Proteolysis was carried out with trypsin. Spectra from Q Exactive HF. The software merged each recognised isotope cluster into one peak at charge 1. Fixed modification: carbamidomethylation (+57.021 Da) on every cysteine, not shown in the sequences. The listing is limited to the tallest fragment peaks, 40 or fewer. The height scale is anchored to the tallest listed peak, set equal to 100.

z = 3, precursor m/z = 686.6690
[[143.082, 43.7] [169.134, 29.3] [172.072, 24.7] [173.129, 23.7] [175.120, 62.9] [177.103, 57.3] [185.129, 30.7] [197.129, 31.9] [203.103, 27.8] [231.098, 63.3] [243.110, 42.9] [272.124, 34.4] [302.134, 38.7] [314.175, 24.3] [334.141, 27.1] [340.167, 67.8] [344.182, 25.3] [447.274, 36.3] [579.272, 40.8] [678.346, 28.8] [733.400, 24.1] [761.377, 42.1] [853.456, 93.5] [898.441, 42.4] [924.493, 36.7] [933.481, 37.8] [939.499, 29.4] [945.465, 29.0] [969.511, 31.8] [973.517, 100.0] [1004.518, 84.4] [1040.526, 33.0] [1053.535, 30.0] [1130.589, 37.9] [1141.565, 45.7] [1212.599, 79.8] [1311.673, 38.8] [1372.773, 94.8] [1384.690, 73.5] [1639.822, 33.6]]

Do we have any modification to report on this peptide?
No modification to report.

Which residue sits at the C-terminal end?
Arginine [R].

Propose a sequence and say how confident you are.
AAEFAEQVATAAHAVTDAER, 99%

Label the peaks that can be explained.
- 143.082: b2
- 175.120: y1
- 272.124: b3
- 761.377: y7
- 898.441: y8
- 1040.526: y10
- 1141.565: y11
- 1212.599: y12
- 1311.673: y13
- 1639.822: y16

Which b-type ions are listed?
b2 and b3.

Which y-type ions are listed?
y1, y7, y8, y10, y11, y12, y13 and y16.

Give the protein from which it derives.
Chromosome segregation ATPase (SRIMR7_35665, A0ABY3ZB11), residues 344 to 363.